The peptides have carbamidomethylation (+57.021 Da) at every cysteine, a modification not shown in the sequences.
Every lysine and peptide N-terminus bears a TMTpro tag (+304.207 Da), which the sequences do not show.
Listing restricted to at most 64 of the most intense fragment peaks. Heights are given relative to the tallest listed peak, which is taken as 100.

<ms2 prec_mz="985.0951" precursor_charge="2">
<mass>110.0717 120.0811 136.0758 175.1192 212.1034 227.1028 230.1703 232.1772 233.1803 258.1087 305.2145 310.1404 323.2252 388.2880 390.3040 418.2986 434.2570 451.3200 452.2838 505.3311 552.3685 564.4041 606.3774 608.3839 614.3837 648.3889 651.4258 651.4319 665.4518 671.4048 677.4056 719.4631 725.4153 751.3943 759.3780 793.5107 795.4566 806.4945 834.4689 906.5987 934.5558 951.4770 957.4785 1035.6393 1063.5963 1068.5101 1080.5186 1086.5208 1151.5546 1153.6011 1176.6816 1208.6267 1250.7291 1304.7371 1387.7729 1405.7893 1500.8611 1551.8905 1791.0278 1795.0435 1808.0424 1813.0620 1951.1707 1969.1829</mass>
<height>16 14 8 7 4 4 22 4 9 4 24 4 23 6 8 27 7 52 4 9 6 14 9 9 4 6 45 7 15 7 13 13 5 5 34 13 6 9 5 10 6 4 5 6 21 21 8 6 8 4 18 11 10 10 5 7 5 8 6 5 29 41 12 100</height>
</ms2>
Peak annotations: 1969.1829 = p | 451.3200 = y1 | 418.2986 = b1 | 305.2145 = tag ion | 1063.5963 = b7 | 1176.6816 = b8 | 665.4518 = y3 | 564.4041 = y2 | 793.5107 = y4 | 719.4631 = b4 | 906.5987 = y5 | 1304.7371 = b9 | 1250.7291 = y8 | 505.3311 = b2 | 606.3774 = b3 | 806.4945 = b5 | 390.3040 = a1 | 1551.8905 = y11 | 1405.7893 = b10 | 1035.6393 = y6 | 934.5558 = b6 | 1387.7729 = b10-H2O | 1500.8611 = b11-H2O
Assignment: LSTLSQEIQTLK
Confidence: 99%
Mods: only the fixed ones
Monoisotopic mass: 1968.1752 Da
Explained intensity: 47%
Protein match: Fasciculation and elongation protein zeta-2 isoform X1 (FEZ2, A0A9F5MSC8)
Precursor neutral mass: 1968.176 Da

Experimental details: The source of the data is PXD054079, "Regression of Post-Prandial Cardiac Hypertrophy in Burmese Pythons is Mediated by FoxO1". The sample comes from Python bivittatus. Sample conditions: material: heart ventricle tissue; mixed: pooled feeding timepoints (TMT multiplex). For digestion, trypsin was used. Tandem mass spectra were obtained on Q Exactive HF-X. Fragment peaks have been charge-reduced to 1+ wherever their charge could be determined.